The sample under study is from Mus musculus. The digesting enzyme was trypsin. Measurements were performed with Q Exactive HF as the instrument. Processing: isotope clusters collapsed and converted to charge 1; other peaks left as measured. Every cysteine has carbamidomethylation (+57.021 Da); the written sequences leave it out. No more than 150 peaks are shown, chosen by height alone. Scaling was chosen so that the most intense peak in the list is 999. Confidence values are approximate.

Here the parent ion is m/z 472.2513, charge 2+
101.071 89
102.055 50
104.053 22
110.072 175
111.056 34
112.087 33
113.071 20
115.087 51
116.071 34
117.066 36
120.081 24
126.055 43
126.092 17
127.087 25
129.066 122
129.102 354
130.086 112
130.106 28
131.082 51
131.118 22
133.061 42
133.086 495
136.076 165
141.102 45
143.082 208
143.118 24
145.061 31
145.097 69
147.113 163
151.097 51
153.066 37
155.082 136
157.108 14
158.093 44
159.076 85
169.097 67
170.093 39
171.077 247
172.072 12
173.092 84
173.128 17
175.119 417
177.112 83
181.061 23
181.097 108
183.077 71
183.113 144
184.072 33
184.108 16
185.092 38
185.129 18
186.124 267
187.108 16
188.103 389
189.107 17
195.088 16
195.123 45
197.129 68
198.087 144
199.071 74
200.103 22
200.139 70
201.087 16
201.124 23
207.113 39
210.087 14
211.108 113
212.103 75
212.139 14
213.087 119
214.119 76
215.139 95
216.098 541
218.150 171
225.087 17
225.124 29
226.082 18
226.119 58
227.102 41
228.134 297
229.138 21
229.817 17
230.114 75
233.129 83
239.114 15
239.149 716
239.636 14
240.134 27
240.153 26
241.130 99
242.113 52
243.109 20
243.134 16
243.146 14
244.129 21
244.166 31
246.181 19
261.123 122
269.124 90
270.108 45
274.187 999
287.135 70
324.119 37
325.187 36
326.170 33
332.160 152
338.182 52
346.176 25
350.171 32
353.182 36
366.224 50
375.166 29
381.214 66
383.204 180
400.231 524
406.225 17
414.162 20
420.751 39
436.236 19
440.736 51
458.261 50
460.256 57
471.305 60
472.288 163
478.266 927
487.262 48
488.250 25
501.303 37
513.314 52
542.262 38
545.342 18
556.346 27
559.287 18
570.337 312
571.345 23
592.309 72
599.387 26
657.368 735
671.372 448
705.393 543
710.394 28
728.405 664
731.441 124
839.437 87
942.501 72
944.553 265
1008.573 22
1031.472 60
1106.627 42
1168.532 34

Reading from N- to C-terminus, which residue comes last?
The residue is arginine (R).

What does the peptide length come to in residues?
The peptide is 9 residues long.

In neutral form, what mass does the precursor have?
The calculation (m/z − 1.00728) × 2 returns 942.488 Da.

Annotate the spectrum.
175.12 y1+, 400.23 y3+, 513.31 y4+, 570.34 y5+, 657.37 y6+, 728.41 y7+, 216.10 b2+, 287.14 b3+, 157.11 y1-H2O+, 158.09 y1-NH3+, 383.20 y3-NH3+, 710.39 y7-H2O+, 406.23 y8-H2O++, 198.09 b2-H2O+, 199.07 b2-NH3+, 269.12 b3-H2O+, 270.11 b3-NH3+, 414.16 b5-NH3+, 188.10 a2+, 101.07 imm(Q), 112.09 imm(R-NH3), 189.11 a2+ 13C, 571.35 y5+ 13C

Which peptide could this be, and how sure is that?
NTASGLPQR
How sure: 0.99

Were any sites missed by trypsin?
There are none.

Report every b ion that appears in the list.
b2 and b3.

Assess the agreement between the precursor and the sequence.
The error is -0.3 ppm, given a calculated m/z of 472.2514.

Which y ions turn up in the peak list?
y1, y3, y4, y5, y6 and y7.